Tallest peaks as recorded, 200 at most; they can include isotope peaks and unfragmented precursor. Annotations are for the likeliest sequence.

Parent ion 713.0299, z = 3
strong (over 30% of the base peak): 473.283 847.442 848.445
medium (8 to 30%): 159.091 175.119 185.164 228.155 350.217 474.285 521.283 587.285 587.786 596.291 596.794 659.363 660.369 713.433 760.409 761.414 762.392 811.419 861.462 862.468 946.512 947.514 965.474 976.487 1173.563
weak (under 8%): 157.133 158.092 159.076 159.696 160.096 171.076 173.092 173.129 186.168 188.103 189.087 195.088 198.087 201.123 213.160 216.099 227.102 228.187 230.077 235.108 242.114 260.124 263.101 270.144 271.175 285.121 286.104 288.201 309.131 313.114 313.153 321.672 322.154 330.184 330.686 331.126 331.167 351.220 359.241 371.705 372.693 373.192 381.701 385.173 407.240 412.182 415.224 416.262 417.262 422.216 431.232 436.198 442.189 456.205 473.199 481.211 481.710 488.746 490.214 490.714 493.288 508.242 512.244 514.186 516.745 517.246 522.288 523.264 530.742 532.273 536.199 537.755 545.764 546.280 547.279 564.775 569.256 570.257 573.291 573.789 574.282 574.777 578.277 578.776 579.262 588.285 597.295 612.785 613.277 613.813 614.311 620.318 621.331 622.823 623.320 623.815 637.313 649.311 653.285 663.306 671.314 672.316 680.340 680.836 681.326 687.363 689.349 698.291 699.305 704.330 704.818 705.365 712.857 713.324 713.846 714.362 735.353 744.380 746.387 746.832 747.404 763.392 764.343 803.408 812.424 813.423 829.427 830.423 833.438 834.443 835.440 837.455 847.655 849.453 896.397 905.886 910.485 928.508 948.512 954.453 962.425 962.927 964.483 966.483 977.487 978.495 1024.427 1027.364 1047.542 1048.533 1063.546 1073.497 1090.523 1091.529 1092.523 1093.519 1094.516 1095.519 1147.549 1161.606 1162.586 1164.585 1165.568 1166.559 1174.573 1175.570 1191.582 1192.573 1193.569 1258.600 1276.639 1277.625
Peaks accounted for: [(175.119, "y(1) +R"), (288.201, "y(2) +L"), (359.241, "y(3) +A"), (416.262, "y(4) +G"), (473.283, "y(5) +G"), (659.363, "y(6) +W"), (330.184, "y(6)++"), (760.409, "y(7) +T"), (847.442, "y(8) +S"), (946.512, "y(9) +V"), (1161.606, "y(11) +NT"), (1276.639, "y(12) +D"), (213.160, "b(2) +VI"), (350.217, "b(3) +H"), (407.240, "b(4) +G"), (521.283, "b(5) +N"), (705.365, "b(7) +PS"), (762.392, "b(8) +G"), (381.701, "b(8)++"), (861.462, "b(9) +V"), (431.232, "b(9)++"), (976.487, "b(10) +D"), (488.746, "b(10)++"), (1090.523, "b(11) +N"), (545.764, "b(11)++"), (1191.582, "b(12) +T"), (596.291, "b(12)++"), (689.349, "b(14)++ +VS"), (158.092, "y(1)-NH3"), (271.175, "y(2)-NH3"), (321.672, "y(6)-NH3++"), (371.705, "y(7)-H2O++"), (829.427, "y(8)-H2O"), (830.423, "y(8)-NH3"), (415.224, "y(8)-H2O++"), (928.508, "y(9)-H2O"), (954.453, "y(19)-NH3++"), (687.363, "b(7)-H2O"), (744.380, "b(8)-H2O"), (372.693, "b(8)-H2O++"), (1073.497, "b(11)-NH3"), (1173.563, "b(12)-H2O"), (587.285, "b(12)-H2O++"), (637.313, "b(13)-NH3++"), (680.340, "b(14)-H2O++"), (185.164, "a(2)"), (493.288, "a(5)"), (171.076, "int ST-H2O"), (173.129, "int TV-CO"), (188.103, "int NT-CO"), (189.087, "int ST"), (195.088, "int HG"), (198.087, "int NT-H2O"), (201.123, "int TV"), (216.099, "int NT"), (230.077, "int DN"), (242.114, "int PSG"), (309.131, "int HGN"), (313.114, "int DNT-H2O"), (331.126, "int DNT"), (422.216, "int IHGN"), (456.205, "int PSGVD"), (159.091, "Imm-W"), (160.096, "Imm-W 13C"), (186.168, "a(2) 13C"), (330.686, "y(6)++ 13C"), (351.220, "b(3) 13C"), (373.192, "b(8)-H2O++ 13C"), (417.262, "y(4) 13C"), (474.285, "y(5) 13C"), (522.288, "b(5) 13C"), (587.786, "b(12)-H2O++ 13C"), (588.285, "b(12)-H2O++ 13C2"), (596.794, "b(12)++ 13C"), (597.295, "b(12)++ 13C2"), (660.369, "y(6) 13C"), (680.836, "b(14)-H2O++ 13C"), (761.414, "y(7) 13C"), (763.392, "b(8) 13C"), (848.445, "y(8) 13C"), (849.453, "y(8) 13C2"), (862.468, "b(9) 13C"), (947.514, "y(9) 13C"), (948.512, "y(9) 13C2"), (977.487, "b(10) 13C"), (978.495, "b(10) 13C2"), (1091.529, "b(11) 13C"), (1092.523, "b(11) 13C2"), (1174.573, "b(12)-H2O 13C"), (1175.570, "b(12)-H2O 13C2")]
Rank 1: VIHGNPSGVDNTVSTWGGALR, secure, 99%
Modifications: none; Formula: C92H145N29O30; Monoisotopic mass: 2136.0712 Da; Share of listed intensity explained: 69%; Backbone bonds with an ion: 18 of 20; Source protein: Mevalonate kinase (MVK, A0A3Q2HBZ3); Location: 282-302; Taxon: Equus caballus; Precursor neutral mass: 2136.068 Da; Residues the ladder does not order: V1-I2, P6-S7
Apparently also in the isolation window: TGTAEMSSILEER, charge 2, m/z 712.34; its peaks: b(2) 159.076, b(3) 260.124, y(7) 833.438, y(8) 964.483, y(9) 1093.519

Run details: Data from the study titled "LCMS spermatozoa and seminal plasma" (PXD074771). The material is from Equus caballus. Recorded for this sample: material: spermatozoa (semen pellet). Proteins were proteolysed with trypsin. How were the spectra acquired? On Q Exactive HF, using HCD.